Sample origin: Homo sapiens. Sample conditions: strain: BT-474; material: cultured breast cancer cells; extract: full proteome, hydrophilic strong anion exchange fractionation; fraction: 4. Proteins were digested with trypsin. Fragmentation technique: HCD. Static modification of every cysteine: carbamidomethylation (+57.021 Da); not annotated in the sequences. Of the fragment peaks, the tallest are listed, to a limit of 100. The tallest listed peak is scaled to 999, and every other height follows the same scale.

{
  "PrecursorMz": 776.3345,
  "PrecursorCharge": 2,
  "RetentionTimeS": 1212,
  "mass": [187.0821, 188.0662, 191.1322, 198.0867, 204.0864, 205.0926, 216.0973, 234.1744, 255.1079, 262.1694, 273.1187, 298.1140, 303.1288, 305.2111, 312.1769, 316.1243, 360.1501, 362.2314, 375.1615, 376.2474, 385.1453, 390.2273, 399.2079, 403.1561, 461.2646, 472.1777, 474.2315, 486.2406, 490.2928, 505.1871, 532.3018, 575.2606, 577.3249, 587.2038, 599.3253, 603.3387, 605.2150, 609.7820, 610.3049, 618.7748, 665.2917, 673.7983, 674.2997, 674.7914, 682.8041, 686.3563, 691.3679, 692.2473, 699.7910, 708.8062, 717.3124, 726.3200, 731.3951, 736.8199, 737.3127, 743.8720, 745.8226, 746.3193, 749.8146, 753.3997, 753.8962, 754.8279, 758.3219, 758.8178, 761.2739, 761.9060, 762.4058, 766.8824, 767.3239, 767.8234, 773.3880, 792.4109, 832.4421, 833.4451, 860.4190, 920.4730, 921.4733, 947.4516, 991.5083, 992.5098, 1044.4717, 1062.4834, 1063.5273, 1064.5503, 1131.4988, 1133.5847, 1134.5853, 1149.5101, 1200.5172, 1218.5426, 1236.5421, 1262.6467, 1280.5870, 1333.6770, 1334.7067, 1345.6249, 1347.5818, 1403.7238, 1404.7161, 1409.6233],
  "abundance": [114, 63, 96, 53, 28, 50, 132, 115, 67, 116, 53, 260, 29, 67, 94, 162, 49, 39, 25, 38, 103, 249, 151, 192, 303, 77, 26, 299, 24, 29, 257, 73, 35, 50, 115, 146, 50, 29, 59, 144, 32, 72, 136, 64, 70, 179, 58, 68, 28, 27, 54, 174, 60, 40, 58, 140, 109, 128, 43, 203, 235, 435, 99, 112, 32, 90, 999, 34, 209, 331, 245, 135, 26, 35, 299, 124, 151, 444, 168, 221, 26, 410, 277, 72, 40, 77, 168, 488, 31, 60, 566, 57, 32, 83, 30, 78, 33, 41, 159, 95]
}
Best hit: (carb)-GSQSSDSSSSLSSHR
ID confidence: 99%
Modifications: carbamylation on the N-terminus | Calculated monoisotopic mass: 1550.6557 Da | Source protein: Nuclear receptor corepressor 1 (NCOR1, O75376) | Precursor neutral mass: 1550.654 Da | Stretches of unproven order: H14-R15
Fragment annotation: 1236.5421 [y12+] | 1149.5101 [y11+] | 947.4516 [y9+] | 1062.4834 [y10+] | 767.8234 [prec-NH3++] | 486.2406 [y4+] | 860.4190 [y8+] | 298.1140 [b3-H2O+] | 773.3880 [y7+] | 767.3239 [prec-H2O++] | 403.1561 [b4+] | 686.3563 [y6+] | 726.3200 [y14++] | 316.1243 [b3+] | 399.2079 [y3+] | 618.7748 [y12++] | 216.0973 [int. SQ] | 599.3253 [y5+] | 385.1453 [b4-H2O+] | 312.1769 [y2+] | 472.1777 [b5-H2O+] | 575.2606 [y11++] | 673.7983 [y13-H2O++] | 682.8041 [y13++] | 692.2473 [b7+] | 188.0662 [b2+] | 1218.5426 [y12-H2O+] | 717.3124 [y14-H2O++] | 198.0867 [int. SQ-H2O] | 587.2038 [b6-H2O+] | 605.2150 [b6+] | 1131.4988 [y11-H2O+] | 1347.5818 [y13-NH3+] | 761.2739 [b8-H2O+] | 303.1288 [int. SQS] | 474.2315 [y9++] | 1044.4717 [y10-H2O+] | 375.1615 [a4+]